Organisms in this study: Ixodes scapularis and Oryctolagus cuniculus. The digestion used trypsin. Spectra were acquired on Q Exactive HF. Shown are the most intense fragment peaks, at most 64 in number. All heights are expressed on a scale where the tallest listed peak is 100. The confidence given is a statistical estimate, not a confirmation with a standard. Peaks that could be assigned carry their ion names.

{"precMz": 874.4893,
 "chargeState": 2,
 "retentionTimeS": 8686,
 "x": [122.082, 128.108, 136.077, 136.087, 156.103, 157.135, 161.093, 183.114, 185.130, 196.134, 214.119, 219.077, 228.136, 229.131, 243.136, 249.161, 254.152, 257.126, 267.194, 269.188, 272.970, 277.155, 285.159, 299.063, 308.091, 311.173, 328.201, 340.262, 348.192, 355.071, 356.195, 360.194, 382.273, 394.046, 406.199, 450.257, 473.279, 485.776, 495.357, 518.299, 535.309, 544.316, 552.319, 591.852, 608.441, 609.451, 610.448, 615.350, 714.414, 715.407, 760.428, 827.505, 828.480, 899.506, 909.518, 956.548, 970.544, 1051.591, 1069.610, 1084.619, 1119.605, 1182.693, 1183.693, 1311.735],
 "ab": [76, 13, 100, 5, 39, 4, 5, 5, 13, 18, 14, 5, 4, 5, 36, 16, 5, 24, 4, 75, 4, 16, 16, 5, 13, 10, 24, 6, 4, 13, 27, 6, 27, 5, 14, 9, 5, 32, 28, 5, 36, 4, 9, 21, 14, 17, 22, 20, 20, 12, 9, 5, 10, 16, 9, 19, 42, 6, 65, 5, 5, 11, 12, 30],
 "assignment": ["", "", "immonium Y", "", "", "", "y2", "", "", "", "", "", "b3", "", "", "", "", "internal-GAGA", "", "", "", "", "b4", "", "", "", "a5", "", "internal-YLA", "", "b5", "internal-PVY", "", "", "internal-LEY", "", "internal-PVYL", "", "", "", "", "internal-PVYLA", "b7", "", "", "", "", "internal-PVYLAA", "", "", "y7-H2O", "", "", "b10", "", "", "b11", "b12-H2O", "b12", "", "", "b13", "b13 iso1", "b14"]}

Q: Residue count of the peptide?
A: It contains 18 residues.

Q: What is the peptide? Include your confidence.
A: VGAGAPVYLAAVLEYLAA
Match probability: 0.99

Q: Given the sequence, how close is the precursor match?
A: The theoretical m/z is 874.4851, which gives an error of +4.8 ppm.

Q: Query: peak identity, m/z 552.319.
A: What appears at m/z 552.319 is b7, namely the first 7 residues (VGAGAPV), charge 1+.